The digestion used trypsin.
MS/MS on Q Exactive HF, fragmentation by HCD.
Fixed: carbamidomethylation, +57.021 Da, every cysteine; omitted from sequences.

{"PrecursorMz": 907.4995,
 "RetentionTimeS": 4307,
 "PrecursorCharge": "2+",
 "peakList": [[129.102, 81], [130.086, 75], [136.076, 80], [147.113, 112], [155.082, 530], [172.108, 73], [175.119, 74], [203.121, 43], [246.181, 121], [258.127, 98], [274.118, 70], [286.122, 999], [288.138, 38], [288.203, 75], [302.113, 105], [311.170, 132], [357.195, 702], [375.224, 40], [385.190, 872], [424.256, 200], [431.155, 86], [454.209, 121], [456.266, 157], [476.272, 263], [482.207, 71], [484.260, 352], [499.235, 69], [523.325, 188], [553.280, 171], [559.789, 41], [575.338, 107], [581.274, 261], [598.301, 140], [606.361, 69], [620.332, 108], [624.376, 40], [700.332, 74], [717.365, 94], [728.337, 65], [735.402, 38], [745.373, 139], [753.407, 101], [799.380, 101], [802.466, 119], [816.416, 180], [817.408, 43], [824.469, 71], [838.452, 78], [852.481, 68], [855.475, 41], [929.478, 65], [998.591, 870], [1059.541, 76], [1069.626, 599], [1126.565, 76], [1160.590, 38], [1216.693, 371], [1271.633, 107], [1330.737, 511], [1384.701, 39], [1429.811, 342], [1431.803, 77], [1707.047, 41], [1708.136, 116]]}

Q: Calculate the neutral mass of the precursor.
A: 1812.984 Da, from (m/z − 1.00728) × 2.

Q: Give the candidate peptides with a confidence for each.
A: PGMVVNFAPVNLVTEVK (0.99)

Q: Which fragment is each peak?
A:
129.102: y1-H2O
130.086: y1-NH3
147.113: y1
155.082: b2
246.181: y2
258.127: a3
286.122: b3
288.138: int. GMV
311.170: int. PVN
357.195: a4
375.224: y3
385.190: b4
424.256: int. PVNL
456.266: a5
476.272: y4
484.260: b5
523.325: int. PVNLV
575.338: y5
581.274: b6-NH3
598.301: b6
624.376: int. PVNLVT
728.337: b7-NH3
745.373: b7
799.380: b8-NH3
802.466: y7
816.416: b8
998.591: y9
1069.626: y10
1126.565: b11
1216.693: y11
1330.737: y12
1429.811: y13